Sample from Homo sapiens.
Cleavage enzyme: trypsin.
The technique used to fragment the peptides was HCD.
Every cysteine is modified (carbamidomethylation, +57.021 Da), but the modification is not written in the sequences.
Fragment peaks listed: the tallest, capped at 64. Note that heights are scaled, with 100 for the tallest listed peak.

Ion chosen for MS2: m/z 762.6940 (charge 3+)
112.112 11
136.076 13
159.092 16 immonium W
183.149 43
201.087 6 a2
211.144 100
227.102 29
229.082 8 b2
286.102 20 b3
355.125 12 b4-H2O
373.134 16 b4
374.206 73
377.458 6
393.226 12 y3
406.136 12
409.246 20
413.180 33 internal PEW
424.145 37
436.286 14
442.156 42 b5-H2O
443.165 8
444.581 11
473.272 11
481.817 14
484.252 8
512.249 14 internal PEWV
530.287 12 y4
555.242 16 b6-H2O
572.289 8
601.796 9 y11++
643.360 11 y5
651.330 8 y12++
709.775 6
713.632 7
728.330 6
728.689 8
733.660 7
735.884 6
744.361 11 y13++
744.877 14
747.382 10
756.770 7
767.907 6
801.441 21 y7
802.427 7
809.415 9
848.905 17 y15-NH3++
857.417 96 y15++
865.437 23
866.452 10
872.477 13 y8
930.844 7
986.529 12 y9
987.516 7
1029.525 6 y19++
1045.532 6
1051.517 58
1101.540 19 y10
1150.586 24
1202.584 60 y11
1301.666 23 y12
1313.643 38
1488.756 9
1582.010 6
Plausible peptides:
#1 (ac)-ADGSSLPEWVTDNAGTLHFAR (confidence 99%)
Modified residues: acetylation on the N-terminus
Calculated mass: 2285.0713 Da
Error: -4.9 ppm
Bond coverage: 14 of 20
Protein: Inactive tyrosine-protein kinase 7 (PTK7, Q13308)
Protein's organism: Homo sapiens
Observed mass: 2285.060 Da
Order not fixed by the main ion series: A1-D2, S5-L6, P7-E8, G15-T16, F19-R21